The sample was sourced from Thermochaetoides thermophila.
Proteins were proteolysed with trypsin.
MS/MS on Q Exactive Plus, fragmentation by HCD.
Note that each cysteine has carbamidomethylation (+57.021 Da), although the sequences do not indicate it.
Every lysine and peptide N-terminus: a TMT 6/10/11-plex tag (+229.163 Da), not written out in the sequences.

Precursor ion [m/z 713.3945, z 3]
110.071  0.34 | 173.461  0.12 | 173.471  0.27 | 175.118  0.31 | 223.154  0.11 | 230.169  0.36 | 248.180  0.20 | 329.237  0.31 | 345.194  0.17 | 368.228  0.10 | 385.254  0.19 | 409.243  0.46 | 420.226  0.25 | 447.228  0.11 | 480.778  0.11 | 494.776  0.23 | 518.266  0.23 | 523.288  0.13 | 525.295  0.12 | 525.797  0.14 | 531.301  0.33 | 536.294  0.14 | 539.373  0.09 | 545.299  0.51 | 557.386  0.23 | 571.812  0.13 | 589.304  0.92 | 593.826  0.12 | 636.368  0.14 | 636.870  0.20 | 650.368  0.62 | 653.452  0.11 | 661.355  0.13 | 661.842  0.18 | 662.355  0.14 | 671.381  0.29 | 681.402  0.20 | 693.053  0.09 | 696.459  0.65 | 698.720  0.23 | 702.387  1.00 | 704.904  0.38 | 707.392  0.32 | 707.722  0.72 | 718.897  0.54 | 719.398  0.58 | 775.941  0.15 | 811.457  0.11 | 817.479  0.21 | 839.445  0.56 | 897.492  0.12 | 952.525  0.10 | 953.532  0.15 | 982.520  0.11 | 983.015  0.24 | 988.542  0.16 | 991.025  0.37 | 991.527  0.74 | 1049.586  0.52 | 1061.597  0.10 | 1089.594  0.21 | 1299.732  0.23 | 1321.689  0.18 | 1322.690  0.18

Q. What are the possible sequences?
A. DKDGNTPLHIAASQGR [0.99]

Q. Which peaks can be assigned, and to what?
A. 175.118 (y1), 447.228 (y4), 518.266 (y5), 589.304 (y6), 702.387 (y7), 839.445 (y8), 420.226 (y8(2+)), 952.525 (y9), 1049.586 (y10), 525.295 (y10(2+)), 1321.689 (y13), 661.355 (y13(2+)), 897.492 (y15(2+)), 345.194 (b1), 817.479 (b3), 409.243 (b3(2+)), 988.542 (b5), 494.776 (b5(2+)), 1089.594 (b6), 545.299 (b6(2+)), 593.826 (b7(2+)), 1299.732 (b8), 650.368 (b8(2+)), 718.897 (b9(2+)), 536.294 (b6-18(2+)), 1061.597 (a6), 707.392 (prec-18(3+)), 707.722 (prec-17(3+)), 110.071 (imm. H), 230.169 (intact tag), 525.797 (y10(2+) 13C), 719.398 (b9(2+) 13C), 1322.690 (y13 13C)

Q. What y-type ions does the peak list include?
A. y1, y4, y5, y6, y7, y8, y9, y10, y13 and y15.

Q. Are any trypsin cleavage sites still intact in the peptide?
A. Count: 1. Location: after K2.

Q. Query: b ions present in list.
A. b1, b3, b5, b6, b7, b8 and b9.